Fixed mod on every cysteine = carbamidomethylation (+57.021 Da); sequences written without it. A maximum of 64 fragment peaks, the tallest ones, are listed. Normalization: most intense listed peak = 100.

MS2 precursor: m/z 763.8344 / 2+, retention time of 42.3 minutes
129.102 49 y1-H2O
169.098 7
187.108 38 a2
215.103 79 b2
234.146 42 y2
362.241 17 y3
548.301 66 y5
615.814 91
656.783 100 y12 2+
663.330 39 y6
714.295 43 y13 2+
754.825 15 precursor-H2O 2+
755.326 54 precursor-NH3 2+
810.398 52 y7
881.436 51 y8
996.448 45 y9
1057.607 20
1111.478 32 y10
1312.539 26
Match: VDSNDDAFDGEKSK
Estimated confidence: confident, 99%
Modifications: none
Chemical formula: C62H95N17O28
Theoretical neutral mass: 1525.6532 Da
Error: +0.7 ppm
Bonds covered: 10 of 13
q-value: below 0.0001
From protein: Dual-action ribosomal maturation protein DarP (darP, Q88PA9)
Observed mass: 1525.654 Da

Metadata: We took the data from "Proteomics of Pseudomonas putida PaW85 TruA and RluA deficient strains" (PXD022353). Biological source: Pseudomonas putida KT2440. Proteolysis was carried out with trypsin. The instrument used was LTQ Orbitrap XL.